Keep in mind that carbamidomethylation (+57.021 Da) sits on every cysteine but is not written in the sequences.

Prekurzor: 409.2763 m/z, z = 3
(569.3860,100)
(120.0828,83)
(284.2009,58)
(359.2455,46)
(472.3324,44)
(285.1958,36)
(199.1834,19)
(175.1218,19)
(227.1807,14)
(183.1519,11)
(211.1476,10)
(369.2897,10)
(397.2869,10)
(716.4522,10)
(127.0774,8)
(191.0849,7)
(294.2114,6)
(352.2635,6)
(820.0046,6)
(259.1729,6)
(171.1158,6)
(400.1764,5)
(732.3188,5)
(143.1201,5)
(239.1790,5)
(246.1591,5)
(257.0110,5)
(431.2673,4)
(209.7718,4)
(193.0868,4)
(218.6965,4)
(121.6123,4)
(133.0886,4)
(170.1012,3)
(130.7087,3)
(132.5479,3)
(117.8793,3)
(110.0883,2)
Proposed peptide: LLGLLFPLLAR
Certainty: 0.99
Elemental formula: C61H104N14O12
Calculated mass: 1224.7958 Da
Precursor mass error: +9.2 ppm
Intensity explained: 84%
Backbone bonds with an ion: 9 of 10
Source protein: Importin-4 (IPO4, Q8TEX9)
Protein's organism: Homo sapiens
Neutral mass: 1224.807 Da
Stretches of unproven order: none
Labelled peaks:
(569.3860,100) "y5"
(120.0828,83) "F immonium"
(284.2009,58) "b3"
(359.2455,46) "y3"
(472.3324,44) "y4"
(285.1958,36) "y5^2+"
(199.1834,19) "a2"
(175.1218,19) "y1"
(227.1807,14) "b2"
(183.1519,11) "PL-28 internal"
(211.1476,10) "PL internal"
(369.2897,10) "a4"
(397.2869,10) "b4"
(716.4522,10) "y6"
(127.0774,8) "?"
(191.0849,7) "?"
(294.2114,6) "?"
(352.2635,6) "?"
(820.0046,6) "?"
(259.1729,6) "?"
(171.1158,6) "LG internal"
(400.1764,5) "?"
(732.3188,5) "?"
(143.1201,5) "LG-28 internal"
(239.1790,5) "?"
(246.1591,5) "y2"
(257.0110,5) "?"
(431.2673,4) "?"
(209.7718,4) "?"
(193.0868,4) "?"
(218.6965,4) "?"
(121.6123,4) "?"
(133.0886,4) "?"
(170.1012,3) "?"
(130.7087,3) "?"
(132.5479,3) "?"
(117.8793,3) "?"
(110.0883,2) "?"

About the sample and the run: The material is from Homo sapiens. Proteins were proteolysed with trypsin. Peptides were fragmented with HCD.